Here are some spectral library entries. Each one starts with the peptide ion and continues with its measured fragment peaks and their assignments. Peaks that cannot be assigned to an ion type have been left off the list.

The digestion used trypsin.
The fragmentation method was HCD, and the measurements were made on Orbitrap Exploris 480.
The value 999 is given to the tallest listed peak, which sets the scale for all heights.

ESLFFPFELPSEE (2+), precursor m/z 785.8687
102.055	141	a1
120.081	431	imm(F)
148.060	155	y1
157.097	86	int PS-CO
167.082	57	int PS-H2O
173.129	84	int SL-CO
185.091	132	int PS
199.072	77	b2-H2O
201.123	125	int SL
211.144	53	int LP
217.081	140	b2
245.128	92	int FP
259.091	219	y2-H2O
277.106	84	y2
295.144	55	int FF
296.124	129	int PSE-H2O
312.156	194	b3-H2O
314.135	123	int PSE
330.167	168	b3
348.192	69	int SLF
364.136	92	y3
374.171	314	int PFE
443.174	105	y4-H2O
449.240	103	a4
459.230	97	b4-H2O
461.187	999	y4
477.237	106	b4
487.256	300	int PFEL
574.271	246	y5
606.303	73	b5-H2O
721.367	57	b6
850.403	57	b7-H2O
929.433	61	y8-H2O
947.436	302	y8
1094.515	94	y9
Certainty: confident, 99%

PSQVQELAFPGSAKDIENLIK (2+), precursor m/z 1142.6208
101.071	35	imm(Q)
295.140	77	b3-H2O
313.150	161	b3
384.226	49	a4
412.218	172	b4
487.324	66	y4
523.250	29	b5-NH3
540.277	130	b5
616.365	51	y5
651.310	33	b6-H2O
669.321	208	b6
729.453	74	y6
754.410	48	a7
764.397	31	b7-H2O
765.383	43	b7-NH3
782.403	222	b7
825.448	39	a8
835.433	53	b8-H2O
836.416	60	b8-NH3
844.478	46	y7
853.440	356	b8
937.009	33	y17^2+
956.477	38	b18^2+
982.501	50	b9-H2O
983.487	62	b9-NH3
986.537	52	y18^2+
1000.508	391	b9
1013.021	83	b19^2+
1043.608	31	y9
1050.578	35	y19^2+
1069.568	56	b20^2+
1094.092	33	y20^2+
1133.617	115	prec-H2O^2+
1134.105	200	prec-NH3^2+
1187.661	52	y11
1267.689	51	y12-NH3
1284.716	999	y12
1431.785	366	y13
1502.820	290	y14
1555.774	47	b15
1615.906	141	y15
1744.952	85	y16
1797.898	34	b17
1855.988	35	y17-NH3
1872.999	61	y17
Certainty: probable, 90%